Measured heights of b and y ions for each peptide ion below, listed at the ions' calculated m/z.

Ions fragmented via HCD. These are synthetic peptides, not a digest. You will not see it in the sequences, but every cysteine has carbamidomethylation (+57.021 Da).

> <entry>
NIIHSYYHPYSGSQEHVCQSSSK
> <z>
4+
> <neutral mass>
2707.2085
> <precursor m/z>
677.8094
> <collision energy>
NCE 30
#mz, relative abundance, label
147.113, 17, y1
228.134, 64, b2
234.145, 7, y2
341.218, 8, b3
408.209, 8, y4
466.716, 16, y8 2+
478.277, 9, b4
514.751, 20, b8 2+
560.914, 86, y15 3+
638.624, 8, b16 3+
667.294, 10, y12 2+
696.298, 33, y6
710.810, 76, y13 2+
715.309, 8, y18 3+
744.320, 65, y19 3+
790.006, 88, y20 3+
792.341, 31, y14 2+
795.367, 28, y7
827.701, 48, y21 3+
840.868, 100, y15 2+
891.436, 33, b7
909.397, 7, y16 2+
932.425, 7, y8
1028.495, 18, b8
1115.977, 31, y19 2+

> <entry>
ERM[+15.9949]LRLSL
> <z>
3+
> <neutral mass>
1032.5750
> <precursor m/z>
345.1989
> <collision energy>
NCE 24
#mz, relative abundance, label
132.102, 25, y1
219.134, 5, y2
351.689, 21, b5 2+
408.231, 11, b6 2+
451.747, 100, b7 2+
488.319, 3, y4
601.403, 2, y5

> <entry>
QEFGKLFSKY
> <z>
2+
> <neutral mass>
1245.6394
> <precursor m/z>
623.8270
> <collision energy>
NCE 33
#mz, relative abundance, label
182.081, 60, y1
258.108, 79, b2
310.176, 100, y2
329.184, 10, y5 2+
393.231, 5, y6 2+
397.208, 74, y3
405.177, 20, b3
421.742, 11, y7 2+
462.198, 8, b4
495.276, 32, y8 2+
533.290, 67, b9 2+
544.277, 65, y4
559.798, 7, y9 2+
590.293, 5, b5
657.361, 54, y5
703.377, 7, b6
785.456, 17, y6
842.477, 54, y7
850.446, 6, b7
937.478, 13, b8
989.545, 94, y8
1065.573, 5, b9
1118.588, 14, y9

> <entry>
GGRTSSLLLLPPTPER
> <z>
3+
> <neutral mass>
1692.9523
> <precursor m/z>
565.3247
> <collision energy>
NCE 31
#mz, relative abundance, label
175.119, 4, y1
300.161, 6, y5 2+
304.162, 1, y2
330.177, 1, b7 2+
348.687, 47, y6 2+
386.719, 6, b8 2+
401.214, 4, y3
443.261, 4, b9 2+
502.262, 3, y4
546.263, 1, b6
548.330, 3, b11 2+
599.315, 25, y5
659.347, 15, b7
696.367, 100, y6
772.431, 42, b8
809.452, 7, y7
885.515, 48, b9
922.536, 2, y8
998.599, 20, b10
1095.652, 1, b11